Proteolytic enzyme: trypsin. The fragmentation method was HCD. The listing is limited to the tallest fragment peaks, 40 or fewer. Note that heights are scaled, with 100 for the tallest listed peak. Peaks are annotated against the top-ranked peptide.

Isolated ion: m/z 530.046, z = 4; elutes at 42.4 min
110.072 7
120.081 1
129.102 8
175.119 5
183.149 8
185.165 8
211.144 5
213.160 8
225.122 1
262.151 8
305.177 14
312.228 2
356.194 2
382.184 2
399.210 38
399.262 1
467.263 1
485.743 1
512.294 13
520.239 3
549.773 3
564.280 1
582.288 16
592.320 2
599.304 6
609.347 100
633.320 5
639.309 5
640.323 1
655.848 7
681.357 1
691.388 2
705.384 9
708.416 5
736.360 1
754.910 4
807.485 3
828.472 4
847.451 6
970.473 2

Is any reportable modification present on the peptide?
Yes, the peptide bears cyclisation to pyroglutamate on the N-terminus.

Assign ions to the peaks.
110.072,imm H
175.119,y1
183.149,internal PL-CO
185.165,internal VL-CO
211.144,internal PL
213.160,internal VL
225.122,b2
262.151,y2
305.177,y5 2+
312.228,internal VLV
382.184,y3-NH3
399.210,y3
467.263,b5
485.743,b10 2+
512.294,y4
549.773,b11 2+
564.280,b6-H2O
582.288,b6
592.320,y5-NH3
599.304,b12 2+
609.347,y5
639.309,b7
655.848,b13 2+
691.388,y6-NH3
705.384,b14 2+
708.416,y6
736.360,b8
754.910,b15 2+
807.485,y7
970.473,b10

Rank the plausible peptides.
[Gln->pyro-Glu]-QLGGKDGPPHQVLVVPLHSR (near certain)

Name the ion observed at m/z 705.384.
Identity of m/z 705.384: b14 2+ - the first 14 residues (QLGGKDGPPHQVLV), charge 2+.

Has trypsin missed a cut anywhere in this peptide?
1, after K5.